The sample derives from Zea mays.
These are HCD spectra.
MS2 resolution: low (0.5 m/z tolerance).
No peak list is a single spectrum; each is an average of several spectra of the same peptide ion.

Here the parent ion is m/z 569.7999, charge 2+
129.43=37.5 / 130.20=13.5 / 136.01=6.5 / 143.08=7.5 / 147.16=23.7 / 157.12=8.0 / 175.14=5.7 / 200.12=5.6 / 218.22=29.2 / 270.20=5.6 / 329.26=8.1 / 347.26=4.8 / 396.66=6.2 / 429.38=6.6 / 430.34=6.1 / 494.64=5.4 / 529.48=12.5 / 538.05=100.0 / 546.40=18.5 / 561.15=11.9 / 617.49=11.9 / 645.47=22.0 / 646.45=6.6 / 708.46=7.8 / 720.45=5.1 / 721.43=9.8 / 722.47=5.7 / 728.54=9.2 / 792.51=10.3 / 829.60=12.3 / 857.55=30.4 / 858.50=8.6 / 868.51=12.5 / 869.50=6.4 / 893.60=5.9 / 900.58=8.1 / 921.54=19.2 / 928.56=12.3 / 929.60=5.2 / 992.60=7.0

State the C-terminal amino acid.
K, that is, lysine.

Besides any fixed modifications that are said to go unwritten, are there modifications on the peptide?
Yes (oxidation on M6).

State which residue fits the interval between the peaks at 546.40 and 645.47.
Here the gap is 99.07, a match for valine (V) with its residue mass of 99.07.

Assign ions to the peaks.
y1+ +K at 147.16 | y2+ +A at 218.22 | y3+ +E at 347.26 | b2+ +RL at 270.20 | b4+ +FE at 546.40 | b5+ +V at 645.47 | b6+ +M(+15.99) at 792.51 | b7+ +E at 921.54 | b8+ +A at 992.60 | y3-H2O+ at 329.26 | a5+ at 617.49 | a7+ at 893.60 | precursor-H2O++ at 561.15 | b5+ iso1 at 646.45

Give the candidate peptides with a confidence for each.
RLFEVM(+15.99)EAK
Reliability: secure

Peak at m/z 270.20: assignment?
At m/z 270.20 the ion is b2+, which denotes the first 2 residues (RL), charge 1+.

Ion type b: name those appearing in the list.
b2, b4, b5, b6, b7 and b8.

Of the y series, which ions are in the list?
y1, y2 and y3.